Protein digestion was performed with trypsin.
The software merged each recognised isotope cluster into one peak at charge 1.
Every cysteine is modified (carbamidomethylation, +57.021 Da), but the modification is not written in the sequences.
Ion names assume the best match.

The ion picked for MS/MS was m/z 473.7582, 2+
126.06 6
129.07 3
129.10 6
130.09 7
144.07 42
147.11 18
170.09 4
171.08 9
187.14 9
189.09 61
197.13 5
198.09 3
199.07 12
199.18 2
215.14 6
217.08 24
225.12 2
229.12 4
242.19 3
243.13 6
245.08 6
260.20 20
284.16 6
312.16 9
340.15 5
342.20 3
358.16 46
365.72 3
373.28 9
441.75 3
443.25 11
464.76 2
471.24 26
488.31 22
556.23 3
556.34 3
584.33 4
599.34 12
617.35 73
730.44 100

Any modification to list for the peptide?
The answer is no.

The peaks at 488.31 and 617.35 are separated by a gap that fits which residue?
Observed difference: 129.04. Matching residue: glutamate (E). Residue mass: 129.04.

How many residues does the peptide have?
8 amino acid residues.

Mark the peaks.
y1 147.11; y2 260.20; y3 373.28; y4 488.31; y5 617.35; y6 730.44; y6^2+ 365.72; b2 217.08; y1-H2O 129.10; y1-NH3 130.09; y2-H2O 242.19; y5-H2O 599.34; b2-H2O 199.07; b3-H2O 312.16; b5-H2O 556.23; a2 189.09; prec-H2O^2+ 464.76; int(TL-CO) 187.14; int(TL-H2O) 197.13; int(TL) 215.14; int(LE-H2O) 225.12; int(DL) 229.12; int(LE) 243.13; int(ED) 245.08; int(LED-H2O) 340.15; int(DLI) 342.20; int(LED) 358.16; int(LEDL) 471.24

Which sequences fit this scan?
{"DTLEDLIK": 0.99}

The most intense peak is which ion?
Peak at m/z 730.44, assigned y6: the last 6 residues (LEDLIK), charge 1+.

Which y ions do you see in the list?
y1, y2, y3, y4, y5 and y6.

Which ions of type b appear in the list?
b2.

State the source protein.
Vacuolar protein sorting-associated protein 45 (LOC118274551, A0A2H1V8P9, Spodoptera frugiperda), residues 476 to 483; it is shared, with other genes numbering 1.